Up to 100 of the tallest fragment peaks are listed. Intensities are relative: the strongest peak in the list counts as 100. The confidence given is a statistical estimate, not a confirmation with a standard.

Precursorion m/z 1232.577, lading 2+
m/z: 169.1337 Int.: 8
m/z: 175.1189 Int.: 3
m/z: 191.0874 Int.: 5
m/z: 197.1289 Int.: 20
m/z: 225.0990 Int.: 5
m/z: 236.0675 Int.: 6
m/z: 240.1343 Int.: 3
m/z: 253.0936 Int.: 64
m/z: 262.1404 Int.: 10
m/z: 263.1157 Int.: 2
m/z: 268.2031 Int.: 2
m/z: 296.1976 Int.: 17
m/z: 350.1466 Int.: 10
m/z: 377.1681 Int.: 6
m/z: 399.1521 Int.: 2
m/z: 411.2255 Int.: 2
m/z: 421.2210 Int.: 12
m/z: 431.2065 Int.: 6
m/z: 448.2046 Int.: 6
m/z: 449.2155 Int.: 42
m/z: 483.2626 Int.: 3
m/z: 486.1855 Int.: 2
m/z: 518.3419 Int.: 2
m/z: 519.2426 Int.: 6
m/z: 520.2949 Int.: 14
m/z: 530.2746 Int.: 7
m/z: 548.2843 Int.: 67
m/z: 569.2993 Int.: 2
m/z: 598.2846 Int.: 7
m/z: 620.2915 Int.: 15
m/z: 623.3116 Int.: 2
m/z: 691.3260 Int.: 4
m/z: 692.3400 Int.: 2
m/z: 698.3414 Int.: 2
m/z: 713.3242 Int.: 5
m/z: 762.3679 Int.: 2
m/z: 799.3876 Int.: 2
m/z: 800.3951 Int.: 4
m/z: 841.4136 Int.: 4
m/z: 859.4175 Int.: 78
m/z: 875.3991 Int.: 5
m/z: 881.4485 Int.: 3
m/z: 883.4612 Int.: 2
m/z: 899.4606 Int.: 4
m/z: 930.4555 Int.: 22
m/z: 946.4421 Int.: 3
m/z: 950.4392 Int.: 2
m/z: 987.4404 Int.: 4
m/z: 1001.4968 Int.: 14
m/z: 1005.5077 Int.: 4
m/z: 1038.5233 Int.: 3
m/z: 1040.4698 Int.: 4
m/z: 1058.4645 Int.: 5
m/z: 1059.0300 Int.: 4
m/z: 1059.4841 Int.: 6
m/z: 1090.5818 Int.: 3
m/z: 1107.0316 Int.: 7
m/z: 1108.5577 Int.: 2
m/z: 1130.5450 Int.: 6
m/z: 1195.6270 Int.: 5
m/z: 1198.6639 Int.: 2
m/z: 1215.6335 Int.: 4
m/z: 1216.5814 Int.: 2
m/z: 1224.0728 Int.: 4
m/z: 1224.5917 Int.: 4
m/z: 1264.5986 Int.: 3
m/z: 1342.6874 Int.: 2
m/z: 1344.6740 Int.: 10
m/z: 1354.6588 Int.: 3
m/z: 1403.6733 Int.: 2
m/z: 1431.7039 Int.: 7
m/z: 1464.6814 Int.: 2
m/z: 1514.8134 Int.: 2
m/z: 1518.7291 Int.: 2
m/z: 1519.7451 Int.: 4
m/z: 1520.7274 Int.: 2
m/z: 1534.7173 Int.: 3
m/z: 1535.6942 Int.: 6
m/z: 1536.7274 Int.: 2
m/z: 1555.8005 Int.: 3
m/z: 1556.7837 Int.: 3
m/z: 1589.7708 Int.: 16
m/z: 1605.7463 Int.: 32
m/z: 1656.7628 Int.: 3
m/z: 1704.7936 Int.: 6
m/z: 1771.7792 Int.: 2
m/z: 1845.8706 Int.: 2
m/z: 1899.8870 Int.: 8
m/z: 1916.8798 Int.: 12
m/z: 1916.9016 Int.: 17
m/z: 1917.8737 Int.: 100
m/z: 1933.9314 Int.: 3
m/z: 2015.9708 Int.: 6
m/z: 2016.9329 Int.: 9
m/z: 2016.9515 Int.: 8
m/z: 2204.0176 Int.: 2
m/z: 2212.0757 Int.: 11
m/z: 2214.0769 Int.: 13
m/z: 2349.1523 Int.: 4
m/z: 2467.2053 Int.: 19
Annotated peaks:
| m/z | ion |
|---|---|
| 262.1404 | y2 |
| 377.1681 | y3 |
| 448.2046 | y4 |
| 519.2426 | y5 |
| 620.2915 | y6 |
| 691.3260 | y7 |
| 762.3679 | y8 |
| 859.4175 | y9 |
| 930.4555 | y10 |
| 1001.4968 | y11 |
| 1130.5450 | y12 |
| 1344.6740 | y14 |
| 1431.7039 | y15 |
| 1518.7291 | y16 |
| 1589.7708 | y17 |
| 1704.7936 | y18 |
| 1916.8798 | y20 |
| 2015.9708 | y21 |
| 2212.0757 | y23 |
| 2349.1523 | y24 |
| 253.0936 | b2 |
| 350.1466 | b3 |
| 449.2155 | b4 |
| 548.2843 | b5 |
| 875.3991 | b8 |
| 1534.7173 | b15 |
| 1605.7463 | b16 |
| 2016.9515 | b21 |
| 841.4136 | y9-H2O |
| 950.4392 | y20-NH3++ |
| 431.2065 | b4-H2O |
| 530.2746 | b5-H2O |
| 225.0990 | a2 |
| 421.2210 | a4 |
| 1224.0728 | precursor-NH3++ |
| 169.1337 | int PV-CO |
| 197.1289 | int PV |
| 240.1343 | int AAP |
| 296.1976 | int PVV |
| 399.1521 | int PDDA |
| 411.2255 | int VVPD |
| 486.1855 | int PDDAS |
| 1519.7451 | y16 M+1 |
Top candidate: DHPVVPDDASSLTEAAPAATAADDK (near certain)
Elemental formula: C103H162N28O42; Monoisotopic mass: 2463.1401 Da; Explained intensity: 63%; Bond coverage: 21 of 24; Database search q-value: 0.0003; Organism: Streptomyces rimosus; Residues the ladder does not order: P6-D7, L12-T13, D24-K25

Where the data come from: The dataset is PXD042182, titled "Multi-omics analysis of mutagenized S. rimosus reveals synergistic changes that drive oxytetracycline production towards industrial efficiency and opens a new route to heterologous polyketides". In terms of species, the sample is from Streptomyces rimosus subsp. rimosus. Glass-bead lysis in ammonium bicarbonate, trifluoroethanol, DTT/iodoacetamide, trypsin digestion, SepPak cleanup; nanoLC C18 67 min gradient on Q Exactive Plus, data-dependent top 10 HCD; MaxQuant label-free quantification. Conditions of this sample: material: cells. Digest: trypsin. Multiply charged fragments may be listed at their singly charged m/z, since the data were charge-deconvoluted.